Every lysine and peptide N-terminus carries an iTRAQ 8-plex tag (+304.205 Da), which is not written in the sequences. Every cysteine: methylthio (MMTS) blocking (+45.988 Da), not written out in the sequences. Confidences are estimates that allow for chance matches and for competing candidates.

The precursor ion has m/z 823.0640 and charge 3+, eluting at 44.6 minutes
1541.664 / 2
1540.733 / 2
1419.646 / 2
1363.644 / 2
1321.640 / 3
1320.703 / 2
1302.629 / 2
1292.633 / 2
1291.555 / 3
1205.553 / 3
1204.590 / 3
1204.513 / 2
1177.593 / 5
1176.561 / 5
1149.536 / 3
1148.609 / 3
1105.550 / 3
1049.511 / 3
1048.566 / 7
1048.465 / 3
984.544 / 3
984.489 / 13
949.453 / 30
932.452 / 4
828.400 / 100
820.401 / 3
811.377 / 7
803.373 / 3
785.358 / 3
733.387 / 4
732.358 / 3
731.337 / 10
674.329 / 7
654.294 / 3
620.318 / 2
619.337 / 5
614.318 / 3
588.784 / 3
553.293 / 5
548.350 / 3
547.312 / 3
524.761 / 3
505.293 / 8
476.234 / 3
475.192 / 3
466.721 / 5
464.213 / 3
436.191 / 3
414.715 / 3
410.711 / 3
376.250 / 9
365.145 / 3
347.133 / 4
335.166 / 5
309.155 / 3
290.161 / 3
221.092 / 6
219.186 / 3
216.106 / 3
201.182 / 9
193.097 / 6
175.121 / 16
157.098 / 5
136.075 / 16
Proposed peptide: AENNSEVGASGYGVPGPTWDR [99%]
Modifications: only the fixed ones | Elemental formula: C99[13C]7H159N30[15N]O37 | Calculated monoisotopic mass: 2466.1718 Da | Intensity explained: 69% | Bonds covered: 17 of 20 | Protein's organism: Homo sapiens
Fragment assignments: y7 828.400, b6 949.453, immonium Y 136.075, y1 175.121, y9 984.489, y6 731.337, b1 376.250, b2 505.293, y7-NH3 811.377, y5 674.329, int. GY-CO 193.097, int. GY 221.092, b3 619.337, int. VG 157.098, b9 1176.561, b4 733.387, int. PGPTWD 654.294, b8 1105.550, b5-NH3 803.373, b5 820.401, y3 476.234, int. SGYG 365.145, y11 1204.590, b11-H2O 1302.629, y14 1419.646, b13 1540.733

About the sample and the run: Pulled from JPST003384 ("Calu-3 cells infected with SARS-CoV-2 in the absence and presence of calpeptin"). Species of origin: Homo sapiens. Experimental condition: strain: Calu-3; material: cells. Enzymatic digestion was performed using trypsin. Instrument of acquisition: TripleTOF 5600.